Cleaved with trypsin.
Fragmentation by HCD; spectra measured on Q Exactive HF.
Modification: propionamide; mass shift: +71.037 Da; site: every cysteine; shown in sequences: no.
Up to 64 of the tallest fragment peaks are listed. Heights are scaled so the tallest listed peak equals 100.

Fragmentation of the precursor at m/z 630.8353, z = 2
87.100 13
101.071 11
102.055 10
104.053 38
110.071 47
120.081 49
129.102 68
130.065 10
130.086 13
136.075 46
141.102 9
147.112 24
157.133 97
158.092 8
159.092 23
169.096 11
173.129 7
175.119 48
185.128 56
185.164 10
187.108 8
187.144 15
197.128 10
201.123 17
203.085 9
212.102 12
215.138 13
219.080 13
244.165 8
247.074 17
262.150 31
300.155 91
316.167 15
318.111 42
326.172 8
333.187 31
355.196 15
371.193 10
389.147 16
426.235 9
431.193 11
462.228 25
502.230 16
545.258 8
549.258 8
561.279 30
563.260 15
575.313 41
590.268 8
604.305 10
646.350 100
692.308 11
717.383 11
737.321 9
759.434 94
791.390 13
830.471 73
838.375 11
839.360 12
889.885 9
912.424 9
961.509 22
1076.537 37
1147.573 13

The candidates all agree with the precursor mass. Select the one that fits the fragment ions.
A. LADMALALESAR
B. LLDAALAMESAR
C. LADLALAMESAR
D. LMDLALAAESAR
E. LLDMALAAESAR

Pick A, LADMALALESAR. For the b and y ions, the match counts are 14 for A, 4 for B, 8 for C, 6 for D and 6 for E.

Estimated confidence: 99%
Matched peaks: y6 = 646.350, a2 = 157.133, y7 = 759.434, b3 = 300.155, y8 = 830.471, b2 = 185.128, y1 = 175.119, internal ADM = 318.111, y5 = 575.313, immonium M = 104.053, y10 = 1076.537, y3 = 333.187, y4 = 462.228, y9 = 961.509, internal DM = 247.074, b5 = 502.230, internal ADMA = 389.147, internal MAL = 316.167, internal DM-CO = 219.080, y11 = 1147.573, b4 = 431.193, immonium E = 102.055, internal MA = 203.085, y1-NH3 = 158.092